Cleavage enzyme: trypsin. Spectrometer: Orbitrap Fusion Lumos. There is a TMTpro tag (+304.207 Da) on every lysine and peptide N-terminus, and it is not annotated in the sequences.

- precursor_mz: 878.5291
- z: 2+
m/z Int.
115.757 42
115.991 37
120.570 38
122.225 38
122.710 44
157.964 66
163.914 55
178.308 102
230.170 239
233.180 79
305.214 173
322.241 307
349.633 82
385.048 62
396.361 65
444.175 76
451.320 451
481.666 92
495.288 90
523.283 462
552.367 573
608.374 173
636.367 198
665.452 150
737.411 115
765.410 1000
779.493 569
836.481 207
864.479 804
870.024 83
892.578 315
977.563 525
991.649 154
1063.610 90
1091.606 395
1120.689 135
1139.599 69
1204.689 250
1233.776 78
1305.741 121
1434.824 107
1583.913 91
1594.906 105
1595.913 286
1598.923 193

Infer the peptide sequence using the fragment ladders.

From precursor m/z 878.5291 and charge 2+, the neutral mass comes to 1755.044 Da.

The y ions, taken from the C-terminus, build up from water plus a proton (19.018):
y1 451.320: +432.302 = K(+304.21)
y2 552.367: +101.047 = T
y3 665.452: +113.085 = L/I
y4 779.493: +114.041 = N
y5 892.578: +113.085 = L/I
y6 991.649: +99.071 = V
y7 1120.689: +129.040 = E
y8 1233.776: +113.087 = L/I
Delta mass, final y ion to intact peptide (MH+): 522.27 = a mass that would fit A + M(+15.99), or M + S, after taking off the terminal +304.21

b series, N-terminal end first, starting from the mass of a proton (1.007):
b 523.283: +522.276 = a mass that would fit A + M(+15.99), or M + S, after taking off the terminal +304.21
b 636.367: +113.084 = L/I
b 765.410: +129.043 = E
b 864.479: +99.069 = V
b 977.563: +113.084 = L/I
b 1091.606: +114.043 = N
b 1204.689: +113.083 = L/I
b 1305.741: +101.052 = T
Whole peptide (MH+, less water) minus the last b ion: 432.30 = K(+304.21)

That gives [522.276 Da]LEVLNLTK; these steps do not settle the rest. L stands for leucine or isoleucine, which have the same mass.

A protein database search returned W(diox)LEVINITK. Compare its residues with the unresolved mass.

(tmtpro)-W(diox) accounts for the 522.276 gap (calc. 522.276).
Calculated mass 1755.043 Da; observed 1755.044 Da.

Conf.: probable
Annotated peaks:
b3 765.41
b4 864.48
y2 552.37
y4 779.49
b5 977.56
b1 523.28
y1 451.32
b6 1091.61
y5 892.58
b7 1204.69
a4 836.48
b2 636.37
a2 608.37
whole tag 305.21
y6 991.65
y3 665.45
y7 1120.69
b8 1305.74
a3 737.41
a6 1063.61
a1 495.29
y8 1233.78